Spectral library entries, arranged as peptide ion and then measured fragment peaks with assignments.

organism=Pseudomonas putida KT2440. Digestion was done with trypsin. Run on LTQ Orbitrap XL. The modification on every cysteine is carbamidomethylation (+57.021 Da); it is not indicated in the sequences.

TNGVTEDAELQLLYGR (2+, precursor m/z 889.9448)
[129.102,35]
[136.076,22] immonium Y
[159.091,18]
[175.119,18] y1
[210.024,10]
[216.097,26] b2
[229.119,10]
[232.140,23] y2
[273.118,81] b3
[327.168,5]
[344.191,5]
[395.202,18] y3
[508.291,5] y4
[621.367,5] y5
[749.432,5] y6
[776.886,18]
[828.362,5]
[862.516,12] y7
[872.440,10]
[907.476,4]
[939.481,10]
[991.560,11] y8
[1062.590,19] y9
[1177.615,29] y10
[1306.661,27] y11
[1407.706,100] y12
How sure: very strong, 99%

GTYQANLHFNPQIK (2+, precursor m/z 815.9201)
[129.102,14] y1-H2O
[136.075,100] immonium Y
[147.112,32] y1
[199.180,12]
[210.026,20]
[226.119,36] internal-PQ
[260.197,26] y2
[292.130,36] internal-YQ
[304.129,28] b3-H2O
[485.307,87] y4
[500.248,5]
[501.250,11]
[599.352,31] y5
[737.389,11]
[746.417,34] y6
[807.409,12] parent-NH3²⁺
[883.479,59] y7
[885.409,11] b8
[996.564,11] y8
[1032.500,5] b9
[1110.610,32] y9
[1146.536,37] b10
[1181.647,39] y10
How sure: very strong, 99%